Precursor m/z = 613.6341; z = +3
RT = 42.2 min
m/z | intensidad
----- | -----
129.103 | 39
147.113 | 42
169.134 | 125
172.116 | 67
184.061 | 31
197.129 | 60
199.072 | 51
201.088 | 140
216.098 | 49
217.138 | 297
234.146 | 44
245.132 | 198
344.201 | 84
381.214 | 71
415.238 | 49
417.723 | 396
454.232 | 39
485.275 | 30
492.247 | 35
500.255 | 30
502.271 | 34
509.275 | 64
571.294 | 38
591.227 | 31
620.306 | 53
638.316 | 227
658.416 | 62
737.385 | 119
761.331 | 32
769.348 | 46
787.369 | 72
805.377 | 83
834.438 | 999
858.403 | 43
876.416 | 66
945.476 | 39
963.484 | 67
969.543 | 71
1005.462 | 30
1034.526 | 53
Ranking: {"MLVASSSEAEPVEQFSK": 0.99}
PTMs: none
Intensity explained: 88%
Bonds covered: 13 of 16
Organism: Homo sapiens
Observed mass: 1837.880 Da
What each peak is:
- y1-18, 129.103
- y1, 147.113
- internal PV-28, 169.134
- internal PV, 197.129
- internal EA, 201.088
- a2, 217.138
- y2, 234.146
- b2, 245.132
- b3, 344.201
- y3, 381.214
- b4, 415.238
- y7^2+, 417.723
- internal PVEQ, 454.232
- y4-17, 492.247
- b5, 502.271
- y4, 509.275
- b6-18, 571.294
- y5-18, 620.306
- y5, 638.316
- y6, 737.385
- b8-18, 787.369
- b8, 805.377
- y7, 834.438
- b9-18, 858.403
- b9, 876.416
- y8-18, 945.476
- y8, 963.484
- b10, 1005.462
- y9, 1034.526

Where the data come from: Species of origin: Homo sapiens. Frag. method: HCD.